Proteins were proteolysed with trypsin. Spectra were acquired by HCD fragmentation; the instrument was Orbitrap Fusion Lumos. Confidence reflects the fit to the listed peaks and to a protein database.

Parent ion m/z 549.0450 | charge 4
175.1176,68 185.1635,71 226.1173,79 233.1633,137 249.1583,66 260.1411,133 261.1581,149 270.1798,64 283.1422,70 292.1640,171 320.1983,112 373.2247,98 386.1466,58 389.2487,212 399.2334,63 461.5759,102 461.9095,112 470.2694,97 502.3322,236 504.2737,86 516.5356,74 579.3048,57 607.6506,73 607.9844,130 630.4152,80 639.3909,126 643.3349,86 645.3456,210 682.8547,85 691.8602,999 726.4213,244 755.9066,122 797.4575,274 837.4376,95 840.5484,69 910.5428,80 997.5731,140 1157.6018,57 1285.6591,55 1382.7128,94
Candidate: MKLFYKPGAC[Carbamidomethyl]SLASHITLR
Confidence: secure, 99%
Molecular formula: C99H161N27O25S2
Calculated mass: 2192.1598 Da
Precursor error: -4.1 ppm
Share of listed intensity explained: 89%
Bond coverage: 15 of 18
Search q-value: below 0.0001
Observed mass: 2192.151 Da
Matched peaks:
  175.1176 y1
  226.1173 int(PGA)
  233.1633 int(LF-28)
  260.1411 b2
  261.1581 int(LF)
  292.1640 int(YK)
  320.1983 y5(2+)
  373.2247 b3
  386.1466 int(PGAC[Carbamidomethyl])
  389.2487 y3
  399.2334 y7(2+)
  461.5759 y13(3+)
  461.9095 y13(3+) M+1
  502.3322 y4
  504.2737 y14(3+)
  579.3048 y10(2+)
  607.6506 y16(3+)
  607.9844 y16(3+) M+1
  639.3909 y5
  643.3349 y12(2+)
  645.3456 y17(3+)
  682.8547 y13-18(2+)
  691.8602 y13(2+)
  726.4213 y6
  755.9066 y14(2+)
  797.4575 y7
  837.4376 y15(2+)
  910.5428 y8
  997.5731 y9
  1157.6018 y10
  1285.6591 y12
  1382.7128 y13